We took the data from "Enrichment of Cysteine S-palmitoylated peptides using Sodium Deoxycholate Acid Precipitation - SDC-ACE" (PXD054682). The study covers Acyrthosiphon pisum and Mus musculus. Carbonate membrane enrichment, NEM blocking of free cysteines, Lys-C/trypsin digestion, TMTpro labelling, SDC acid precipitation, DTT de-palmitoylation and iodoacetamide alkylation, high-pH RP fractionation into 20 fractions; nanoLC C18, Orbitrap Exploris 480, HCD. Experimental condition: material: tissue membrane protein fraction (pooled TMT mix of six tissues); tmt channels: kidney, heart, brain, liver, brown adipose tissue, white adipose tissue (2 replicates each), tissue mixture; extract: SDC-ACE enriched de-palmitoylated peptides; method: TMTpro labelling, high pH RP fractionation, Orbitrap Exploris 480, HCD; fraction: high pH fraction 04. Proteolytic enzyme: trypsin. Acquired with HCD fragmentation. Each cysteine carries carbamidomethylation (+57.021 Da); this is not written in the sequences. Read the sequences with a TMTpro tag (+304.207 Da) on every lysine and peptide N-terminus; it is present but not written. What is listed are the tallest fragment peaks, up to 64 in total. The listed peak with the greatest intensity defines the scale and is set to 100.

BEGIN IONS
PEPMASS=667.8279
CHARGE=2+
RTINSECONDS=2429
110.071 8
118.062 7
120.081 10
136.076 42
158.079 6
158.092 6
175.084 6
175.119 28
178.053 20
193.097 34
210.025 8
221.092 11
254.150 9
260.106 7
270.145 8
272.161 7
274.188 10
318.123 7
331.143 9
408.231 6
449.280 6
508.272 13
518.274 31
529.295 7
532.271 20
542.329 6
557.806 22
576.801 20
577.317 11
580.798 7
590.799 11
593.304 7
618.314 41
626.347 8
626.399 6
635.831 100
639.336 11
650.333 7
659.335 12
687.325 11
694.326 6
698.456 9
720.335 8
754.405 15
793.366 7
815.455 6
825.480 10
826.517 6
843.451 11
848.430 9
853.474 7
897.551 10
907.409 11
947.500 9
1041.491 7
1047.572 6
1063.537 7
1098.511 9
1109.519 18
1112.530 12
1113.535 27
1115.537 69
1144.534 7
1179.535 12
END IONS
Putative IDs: {"SYAQVM(ox)CR": "90%"}
Modified residues: oxidation on M6
Elemental formula: C49[13C]7H92N14[15N]2O17S2
Error: -2.3 ppm
Intensity explained: 25%
Protein: Kell blood group glycoprotein homolog (Kel, Q9EQF2)
Species: Mus musculus
Precursor neutral mass: 1333.641 Da
Residues whose order the peaks leave open: S1-A3, M6-C7
Annotated peaks: {"parent-CH4SO²⁺": 635.831, "Y immonium": 136.076, "y1": 175.119, "b4": 754.405, "a5": 825.480, "b3": 626.347, "y2-NH3": 318.123, "b5": 853.474, "y1-NH3": 158.092}